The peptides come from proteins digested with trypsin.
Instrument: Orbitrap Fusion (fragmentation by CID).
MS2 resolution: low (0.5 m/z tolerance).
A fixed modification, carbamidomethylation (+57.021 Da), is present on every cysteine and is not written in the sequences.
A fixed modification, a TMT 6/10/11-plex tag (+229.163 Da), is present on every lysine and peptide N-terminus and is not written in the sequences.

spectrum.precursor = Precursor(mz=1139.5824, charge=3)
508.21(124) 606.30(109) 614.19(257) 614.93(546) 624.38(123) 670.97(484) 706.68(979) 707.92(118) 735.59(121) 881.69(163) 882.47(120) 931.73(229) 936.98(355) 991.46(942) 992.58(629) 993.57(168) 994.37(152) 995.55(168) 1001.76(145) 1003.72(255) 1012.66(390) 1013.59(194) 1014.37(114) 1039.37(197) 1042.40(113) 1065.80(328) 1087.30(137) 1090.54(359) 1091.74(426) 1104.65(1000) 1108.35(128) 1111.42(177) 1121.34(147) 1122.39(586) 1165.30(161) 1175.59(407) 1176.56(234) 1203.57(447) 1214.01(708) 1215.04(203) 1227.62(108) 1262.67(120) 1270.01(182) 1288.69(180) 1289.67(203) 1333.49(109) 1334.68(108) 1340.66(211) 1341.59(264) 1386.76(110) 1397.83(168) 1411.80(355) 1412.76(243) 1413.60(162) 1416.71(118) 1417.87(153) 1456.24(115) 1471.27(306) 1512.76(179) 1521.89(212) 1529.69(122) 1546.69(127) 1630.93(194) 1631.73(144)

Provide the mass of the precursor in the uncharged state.
Neutral mass = 3 × (m/z − 1.00728) = 3415.725 Da.

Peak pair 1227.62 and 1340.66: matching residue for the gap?
It works out to 113.04, which fits leucine or isoleucine (L/I) (residue mass 113.08).

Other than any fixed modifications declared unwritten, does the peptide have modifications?
Negative.

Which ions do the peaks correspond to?
ion	m/z
y3	624.38
y6	1012.66
y7	1175.59
y8	1288.69
y9	1416.71
y12++	881.69
y14++	1003.72
y15++	1039.37
y18++	1214.01
b2	508.21
b7	991.46
b8	1090.54
b9	1227.62
b10	1340.66
b10++	670.97
b11	1411.80
b11++	706.68
b15++	936.98
b19++	1203.57
y6-NH3	995.55
b7 isotope	992.58
y6 isotope	1013.59
y7 isotope	1176.56
b11 isotope	1412.76

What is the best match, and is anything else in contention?
MFPTIGDVHLAPFTDEQLYMEQFTK
Probability: 0.99

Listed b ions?
b2, b7, b8, b9, b10, b11, b15 and b19.

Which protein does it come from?
Histone-arginine methyltransferase CARM1 (CARM1, Q86X55), residues 285 to 309.